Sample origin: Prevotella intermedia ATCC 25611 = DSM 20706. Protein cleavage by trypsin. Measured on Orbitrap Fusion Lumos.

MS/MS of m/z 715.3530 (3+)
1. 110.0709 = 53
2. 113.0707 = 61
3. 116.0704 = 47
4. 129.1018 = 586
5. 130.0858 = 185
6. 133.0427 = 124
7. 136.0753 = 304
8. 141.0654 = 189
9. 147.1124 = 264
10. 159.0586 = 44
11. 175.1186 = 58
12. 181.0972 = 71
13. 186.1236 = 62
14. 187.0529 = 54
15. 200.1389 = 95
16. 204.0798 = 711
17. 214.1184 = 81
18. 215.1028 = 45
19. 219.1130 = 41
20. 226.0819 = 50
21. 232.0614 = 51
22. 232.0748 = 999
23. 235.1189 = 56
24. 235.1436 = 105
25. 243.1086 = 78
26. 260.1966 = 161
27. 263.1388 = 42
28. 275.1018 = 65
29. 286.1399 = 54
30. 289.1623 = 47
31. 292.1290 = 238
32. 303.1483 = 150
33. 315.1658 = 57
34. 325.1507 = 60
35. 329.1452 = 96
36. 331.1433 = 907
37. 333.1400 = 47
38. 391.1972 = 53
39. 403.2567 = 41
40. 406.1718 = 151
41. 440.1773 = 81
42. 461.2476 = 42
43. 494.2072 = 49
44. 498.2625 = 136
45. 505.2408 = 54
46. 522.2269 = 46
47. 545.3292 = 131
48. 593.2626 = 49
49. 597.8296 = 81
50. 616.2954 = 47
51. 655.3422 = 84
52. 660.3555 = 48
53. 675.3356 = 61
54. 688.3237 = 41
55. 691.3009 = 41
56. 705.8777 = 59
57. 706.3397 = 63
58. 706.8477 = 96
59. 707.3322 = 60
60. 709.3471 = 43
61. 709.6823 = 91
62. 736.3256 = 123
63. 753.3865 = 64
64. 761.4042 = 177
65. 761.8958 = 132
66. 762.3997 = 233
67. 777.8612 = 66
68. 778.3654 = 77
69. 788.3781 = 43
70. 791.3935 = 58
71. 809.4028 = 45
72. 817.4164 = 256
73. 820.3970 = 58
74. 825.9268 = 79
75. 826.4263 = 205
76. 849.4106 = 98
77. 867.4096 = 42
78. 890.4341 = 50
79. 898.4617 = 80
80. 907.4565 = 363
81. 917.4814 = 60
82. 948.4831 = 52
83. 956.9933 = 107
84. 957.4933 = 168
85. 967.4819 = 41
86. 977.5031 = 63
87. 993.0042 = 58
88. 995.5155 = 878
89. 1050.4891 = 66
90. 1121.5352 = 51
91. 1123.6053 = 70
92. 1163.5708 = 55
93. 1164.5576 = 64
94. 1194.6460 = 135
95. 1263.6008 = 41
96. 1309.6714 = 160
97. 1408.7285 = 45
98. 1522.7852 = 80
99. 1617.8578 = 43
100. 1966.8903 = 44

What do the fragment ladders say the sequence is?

Given a precursor m/z of 715.3530 and a charge of 3+, the neutral mass equals 2143.037 Da.

y ladder from the C-terminus, baseline water + proton = 19.018:
y1 147.1124: +128.0946 = K
y2 260.1966: +113.0842 = L/I
y3 403.2567: +143.0601 = E(+14.02)
y5 545.3292: +142.0725 = a gap consistent with A + A
y6 660.3555: +115.0263 = D
y7 761.4042: +101.0487 = T
y8 898.4617: +137.0575 = H
y9 995.5155: +97.0538 = P
y10 1123.6053: +128.0898 = K
y11 1194.6460: +71.0407 = A
y12 1309.6714: +115.0254 = D
y14 1522.7852: +213.1138 = a mass that would fit G + R, or N + V
Last y -> MH+ (whole peptide): 621.26 = a gap, not read here

b-ion series, N-terminus onward, starting at 1.007 (a proton):
b2 232.0748: +231.0675 = a mass that would fit A + C(+57.02)
b3 331.1433: +99.0685 = V
b4 494.2072: +163.0639 = Y

Joining the ladders at b 494.2072 and y 1522.7852: 128.06 = Q

Partial sequence: <gap 231.0675>VYQ<gap 213.1138>DAKPHTD<gap 142.0725>E(me)LK. Leu and Ile weigh the same, so both are written L.

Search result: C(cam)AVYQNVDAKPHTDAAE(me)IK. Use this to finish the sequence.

- C(cam)A: calculated 231.068, observed 231.0675
- NV: calculated 213.111, observed 213.1138
- AA: calculated 142.074, observed 142.0725
Total: 2143.037 Da calculated, 2143.037 Da from the precursor.

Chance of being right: 0.90
Peak annotations: 110.0709 is immonium H, 129.1018 is y1-H2O, 130.0858 is y1-NH3, 133.0427 is a1, 136.0753 is immonium Y, 147.1124 is y1, 186.1236 is NV-CO internal, 200.1389 is AK internal, 204.0798 is a2, 214.1184 is NV internal, 215.1028 is VD internal, 232.0748 is b2, 235.1189 is PH internal, 235.1436 is VY-CO internal, 243.1086 is QN internal, 260.1966 is y2, 263.1388 is VY internal, 286.1399 is VDA internal, 292.1290 is YQ internal, 303.1483 is a3, 315.1658 is DAK internal, 329.1452 is NVD internal, 331.1433 is b3, 391.1972 is VYQ internal, 403.2567 is y3, 406.1718 is YQN internal, 494.2072 is b4, 498.2625 is y9++, 505.2408 is VYQN internal, 522.2269 is PHTDA internal, 545.3292 is y5, 597.8296 is y11++, 655.3422 is y12++, 660.3555 is y6, 709.3471 is parent-H2O+++, 709.6823 is parent-NH3+++, 753.3865 is y14-NH3++, 761.4042 is y7, 761.8958 is y14++, 762.3997 is y14++ 13C, 817.4164 is y15-NH3++, 825.9268 is y15++, 898.4617 is y8, 907.4565 is y16++, 948.4831 is y17-NH3++, 956.9933 is y17++, 957.4933 is y17++ 13C, 977.5031 is y9-H2O, 995.5155 is y9, 1123.6053 is y10, 1194.6460 is y11, 1309.6714 is y12, 1522.7852 is y14